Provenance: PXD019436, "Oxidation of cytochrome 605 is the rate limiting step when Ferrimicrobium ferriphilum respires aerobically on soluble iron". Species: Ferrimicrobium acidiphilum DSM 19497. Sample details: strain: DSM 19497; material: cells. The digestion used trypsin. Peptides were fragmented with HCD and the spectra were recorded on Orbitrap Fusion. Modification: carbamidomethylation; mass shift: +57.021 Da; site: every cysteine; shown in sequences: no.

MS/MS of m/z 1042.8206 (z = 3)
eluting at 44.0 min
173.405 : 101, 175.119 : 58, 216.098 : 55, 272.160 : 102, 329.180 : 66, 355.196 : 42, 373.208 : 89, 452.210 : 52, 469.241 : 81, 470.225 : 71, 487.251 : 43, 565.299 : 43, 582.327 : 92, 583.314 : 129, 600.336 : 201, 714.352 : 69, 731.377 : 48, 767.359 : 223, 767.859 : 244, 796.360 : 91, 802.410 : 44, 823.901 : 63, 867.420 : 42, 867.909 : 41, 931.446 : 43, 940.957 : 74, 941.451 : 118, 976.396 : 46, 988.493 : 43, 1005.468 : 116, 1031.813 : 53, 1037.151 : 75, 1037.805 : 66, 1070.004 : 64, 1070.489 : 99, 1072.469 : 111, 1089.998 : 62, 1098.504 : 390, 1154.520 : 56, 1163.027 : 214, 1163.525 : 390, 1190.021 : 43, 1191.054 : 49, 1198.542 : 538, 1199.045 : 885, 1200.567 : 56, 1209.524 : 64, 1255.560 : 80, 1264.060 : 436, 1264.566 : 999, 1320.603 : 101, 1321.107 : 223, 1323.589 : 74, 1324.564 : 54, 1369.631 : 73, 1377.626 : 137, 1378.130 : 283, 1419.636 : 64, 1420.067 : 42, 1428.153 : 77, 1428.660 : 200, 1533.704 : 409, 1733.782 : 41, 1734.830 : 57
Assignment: SALTNLMAEGEEFSLPINHFEGNYTADR
Confidence in the match: confident
Other contenders: nothing close
Mods: none
Chemical formula: C136H204N36O47S
Monoisotopic mass: 3125.4400 Da
Cleavages seen: 17 of 27
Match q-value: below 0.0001
Species: Ferrimicrobium acidiphilum
Order taken from the database: S1-L3, P16-N18, F20-E21, G22-D27
Annotation: {"175.119": "y1", "216.098": "internal TN", "272.160": "b3", "329.180": "internal LTN", "355.196": "b4-H2O", "373.208": "b4", "469.241": "b5-H2O", "470.225": "b5-NH3", "487.251": "b5", "582.327": "b6-H2O", "583.314": "b6-NH3", "600.336": "b6", "714.352": "b7-NH3", "731.377": "b7", "767.359": "y13++", "767.859": "y13++ iso1", "796.360": "y7", "802.410": "b8", "823.901": "y14++", "867.420": "y15++", "931.446": "b9", "940.957": "y16++", "941.451": "y16++ iso1", "1005.468": "y17++", "1037.151": "parent-NH3+++", "1070.004": "y18++", "1072.469": "y9", "1089.998": "y19-NH3++", "1098.504": "y19++", "1154.520": "y20-NH3++", "1163.027": "y20++", "1163.525": "y20++ iso1", "1190.021": "y21-NH3++", "1198.542": "y21++", "1199.045": "y21++ iso1", "1209.524": "y10", "1255.560": "y22-NH3++", "1264.060": "y22++", "1264.566": "y22++ iso1", "1320.603": "y23++", "1321.107": "y23++ iso1", "1377.626": "y24++", "1378.130": "y24++ iso1", "1419.636": "y12-NH3", "1428.153": "y25++", "1428.660": "y25++ iso1", "1533.704": "y13"}